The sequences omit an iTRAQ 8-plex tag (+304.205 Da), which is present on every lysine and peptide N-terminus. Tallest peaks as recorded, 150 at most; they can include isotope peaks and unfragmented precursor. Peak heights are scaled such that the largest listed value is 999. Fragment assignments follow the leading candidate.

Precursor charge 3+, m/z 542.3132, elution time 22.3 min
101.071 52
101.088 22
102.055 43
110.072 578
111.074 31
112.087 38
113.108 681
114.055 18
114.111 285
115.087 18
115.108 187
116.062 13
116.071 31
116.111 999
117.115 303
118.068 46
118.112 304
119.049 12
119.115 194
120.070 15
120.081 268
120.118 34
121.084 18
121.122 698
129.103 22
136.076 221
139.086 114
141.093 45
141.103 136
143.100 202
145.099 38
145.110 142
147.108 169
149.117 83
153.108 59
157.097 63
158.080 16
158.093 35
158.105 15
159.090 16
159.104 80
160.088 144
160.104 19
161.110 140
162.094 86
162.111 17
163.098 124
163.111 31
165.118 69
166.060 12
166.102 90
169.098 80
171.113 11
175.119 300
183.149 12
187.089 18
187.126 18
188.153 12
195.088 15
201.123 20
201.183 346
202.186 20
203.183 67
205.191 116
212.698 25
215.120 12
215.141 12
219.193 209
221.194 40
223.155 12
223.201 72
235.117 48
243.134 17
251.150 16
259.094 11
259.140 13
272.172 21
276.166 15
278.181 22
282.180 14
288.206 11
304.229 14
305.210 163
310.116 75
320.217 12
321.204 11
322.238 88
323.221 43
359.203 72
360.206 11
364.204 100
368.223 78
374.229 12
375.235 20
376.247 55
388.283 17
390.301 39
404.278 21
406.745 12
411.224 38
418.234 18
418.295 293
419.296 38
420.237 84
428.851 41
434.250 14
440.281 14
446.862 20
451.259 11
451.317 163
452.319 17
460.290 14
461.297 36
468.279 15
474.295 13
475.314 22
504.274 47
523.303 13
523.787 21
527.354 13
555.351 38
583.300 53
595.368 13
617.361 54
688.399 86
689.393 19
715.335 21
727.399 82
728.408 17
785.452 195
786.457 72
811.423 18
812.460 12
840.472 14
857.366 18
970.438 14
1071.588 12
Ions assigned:
y1	175.119
y2	276.166
y3	375.235
y4	504.274
y5	617.361
y6	688.399
y7	785.452
b1	418.295
b2	555.351
b2^2+	278.181
b4	727.399
b4^2+	364.204
y1-17	158.093
y2-17	259.140
a1	390.301
a2	527.354
int IPA	282.180
int HGD	310.116
int PAIE	411.224
E immonium	102.055
H immonium	110.072
R-17 immonium	112.087
cleaved tag	305.210
tag reporter	113.108
tag reporter	114.111
tag reporter	115.108
tag reporter	116.111
tag reporter	117.115
tag reporter	118.112
tag reporter	119.115
tag reporter	120.118
tag reporter	121.122
H immonium iso1	111.074
b1 iso1	419.296
b4 iso1	728.408
y7 iso1	786.457
Potential peptides:
1) LHGDIPAIEVTR (prob. 99%)
Monoisotopic mass: 1623.9251 Da
Precursor mass error: -4.5 ppm
Matched intensity: 55%
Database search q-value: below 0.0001
Observed mass: 1623.918 Da
Stretches of unproven order: G3-D4

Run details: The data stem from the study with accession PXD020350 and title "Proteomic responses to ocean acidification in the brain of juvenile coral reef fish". Sample: Acanthochromis polyacanthus. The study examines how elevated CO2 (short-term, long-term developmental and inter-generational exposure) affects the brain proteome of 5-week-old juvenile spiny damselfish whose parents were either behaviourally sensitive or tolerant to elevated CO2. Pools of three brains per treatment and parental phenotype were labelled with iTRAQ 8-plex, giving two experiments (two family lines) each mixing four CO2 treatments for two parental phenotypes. Recorded for this sample: material: whole brain; time: juvenile, 5 weeks old; extract: protein, tryptic peptides, SCX fractionated; mixed channels: control and elevated CO2 (short-term, long-term, inter-generational) for sensitive and tolerant parental phenotypes. Protease: trypsin. Instrument used: Q Exactive HF.